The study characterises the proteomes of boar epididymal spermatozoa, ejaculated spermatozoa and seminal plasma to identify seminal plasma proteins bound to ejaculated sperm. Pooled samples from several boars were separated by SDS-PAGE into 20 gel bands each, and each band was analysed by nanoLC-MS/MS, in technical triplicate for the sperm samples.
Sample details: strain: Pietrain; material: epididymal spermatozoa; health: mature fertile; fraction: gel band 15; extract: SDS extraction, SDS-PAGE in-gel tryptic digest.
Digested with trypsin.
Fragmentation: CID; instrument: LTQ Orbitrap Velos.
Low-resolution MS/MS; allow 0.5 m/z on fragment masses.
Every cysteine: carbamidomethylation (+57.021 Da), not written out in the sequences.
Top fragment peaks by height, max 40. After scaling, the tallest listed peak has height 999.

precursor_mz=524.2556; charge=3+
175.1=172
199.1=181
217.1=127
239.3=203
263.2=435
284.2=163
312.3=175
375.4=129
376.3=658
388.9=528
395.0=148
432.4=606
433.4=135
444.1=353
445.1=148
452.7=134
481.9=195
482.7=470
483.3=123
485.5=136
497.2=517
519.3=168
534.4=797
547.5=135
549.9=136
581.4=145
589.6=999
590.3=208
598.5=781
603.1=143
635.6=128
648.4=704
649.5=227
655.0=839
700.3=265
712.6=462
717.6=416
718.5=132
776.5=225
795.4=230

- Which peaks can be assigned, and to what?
  y1 +R 175.1
y4 +GSL 432.4
y5 +S 519.3
y6 +E 648.4
y7 +K 776.5
y7++ 388.9
y8++ +Q 452.7
y9++ +Y 534.4
y10++ +Q 598.5
y11++ +L 655.0
y12++ +D 712.6
b2 +M[+15.9949]D 263.2
b3 +L 376.3
b6 +QYQ 795.4
y4 isotope 433.4
y6 isotope 649.5

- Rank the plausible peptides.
  M[+15.9949]DLQYQKESGSLR (99%)

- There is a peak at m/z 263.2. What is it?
  The annotation at m/z 263.2 is b2, which stands for the first 2 residues (MD), charge 1+.

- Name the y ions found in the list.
  y1, y4, y5, y6, y7, y8, y9, y10, y11 and y12.

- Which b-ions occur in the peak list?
  b2, b3 and b6.